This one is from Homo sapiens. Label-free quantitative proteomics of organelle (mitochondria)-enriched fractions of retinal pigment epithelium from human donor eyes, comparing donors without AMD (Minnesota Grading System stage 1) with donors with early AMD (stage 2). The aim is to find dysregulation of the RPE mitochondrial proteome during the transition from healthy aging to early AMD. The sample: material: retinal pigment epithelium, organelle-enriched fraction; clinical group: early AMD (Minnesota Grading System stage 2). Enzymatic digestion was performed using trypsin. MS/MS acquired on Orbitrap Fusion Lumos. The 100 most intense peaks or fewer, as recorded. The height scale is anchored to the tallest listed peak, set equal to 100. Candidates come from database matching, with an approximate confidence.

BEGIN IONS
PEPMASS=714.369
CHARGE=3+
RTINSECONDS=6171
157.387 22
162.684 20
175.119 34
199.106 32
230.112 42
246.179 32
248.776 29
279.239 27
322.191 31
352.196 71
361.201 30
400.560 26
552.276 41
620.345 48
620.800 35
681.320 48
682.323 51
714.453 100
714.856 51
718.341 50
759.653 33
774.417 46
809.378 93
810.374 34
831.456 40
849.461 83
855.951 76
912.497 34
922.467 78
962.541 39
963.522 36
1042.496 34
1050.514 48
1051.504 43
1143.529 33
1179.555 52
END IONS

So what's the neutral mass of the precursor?
Multiplying (m/z − 1.00728) by 3 gives a neutral mass of 2140.085 Da.

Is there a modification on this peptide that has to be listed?
No, there is none to report.

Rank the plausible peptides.
HLQLQTQLEQLQEETFR [0.99]

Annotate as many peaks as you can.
[(809.378, "y6"), (849.461, "b7"), (922.467, "y7"), (352.196, "b6-H2O++"), (1179.555, "y9"), (681.320, "y5"), (620.345, "b5"), (1050.514, "y8"), (230.112, "internal QT"), (552.276, "y4"), (831.456, "b7-H2O"), (962.541, "b8"), (175.119, "y1"), (322.191, "y2"), (361.201, "b6++")]

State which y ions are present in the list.
y1, y2, y4, y5, y6, y7, y8 and y9.

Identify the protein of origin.
Protein Hook homolog 3 (HOOK3, Q86VS8), residues 244 to 260.

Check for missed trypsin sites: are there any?
The peptide contains none.